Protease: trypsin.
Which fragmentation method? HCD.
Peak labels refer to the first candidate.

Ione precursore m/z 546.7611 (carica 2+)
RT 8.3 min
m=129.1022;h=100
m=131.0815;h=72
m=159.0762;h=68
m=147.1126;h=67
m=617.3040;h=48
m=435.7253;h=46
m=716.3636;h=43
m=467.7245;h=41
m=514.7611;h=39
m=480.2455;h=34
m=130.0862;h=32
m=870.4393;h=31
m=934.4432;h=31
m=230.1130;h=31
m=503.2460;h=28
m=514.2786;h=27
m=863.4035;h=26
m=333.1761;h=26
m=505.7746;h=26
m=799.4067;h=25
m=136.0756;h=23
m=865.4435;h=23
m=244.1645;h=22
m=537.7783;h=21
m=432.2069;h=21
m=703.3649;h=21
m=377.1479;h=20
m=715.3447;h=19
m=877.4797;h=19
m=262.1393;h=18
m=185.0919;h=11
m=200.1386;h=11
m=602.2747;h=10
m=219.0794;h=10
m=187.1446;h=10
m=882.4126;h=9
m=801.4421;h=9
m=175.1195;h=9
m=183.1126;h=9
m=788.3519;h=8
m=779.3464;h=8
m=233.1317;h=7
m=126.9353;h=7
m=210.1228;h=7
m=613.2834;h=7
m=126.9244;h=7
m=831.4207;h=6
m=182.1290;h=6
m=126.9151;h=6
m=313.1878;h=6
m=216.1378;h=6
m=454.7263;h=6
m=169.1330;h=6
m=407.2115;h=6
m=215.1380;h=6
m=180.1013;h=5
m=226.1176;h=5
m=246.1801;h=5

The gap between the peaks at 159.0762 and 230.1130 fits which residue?
The residue mass of alanine (A) is 71.0371, which matches the gap of 71.0368.

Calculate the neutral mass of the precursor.
In daltons, 1091.508, from (m/z − 1.00728) × 2.

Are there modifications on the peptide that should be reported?
Yes: oxidation on M4.

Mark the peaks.
147.1126 (y1); 262.1393 (y2); 333.1761 (y3); 480.2455 (y4); 617.3040 (y5); 863.4035 (y7); 432.2069 (y7^2); 934.4432 (y8); 467.7245 (y8^2); 503.2460 (y9^2); 159.0762 (b2); 230.1130 (b3); 377.1479 (b4); 129.1022 (y1-H2O); 130.0862 (y1-NH3); 799.4067 (y7-CH4SO); 870.4393 (y8-CH4SO); 435.7253 (y8-CH4SO^2); 882.4126 (b9-CH4SO); 131.0815 (a2); 514.7611 (prec-CH4SO^2); 219.0794 (int(AM(ox)))

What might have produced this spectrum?
  SAAM(ox)VHFADK | 99%

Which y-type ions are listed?
y1, y2, y3, y4, y5, y7, y8 and y9.

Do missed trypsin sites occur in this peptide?
None were missed.

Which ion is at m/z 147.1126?
You are looking at y1 at m/z 147.1126, which corresponds to the last residue (K), charge 1+.

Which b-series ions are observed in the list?
b2, b3 and b4.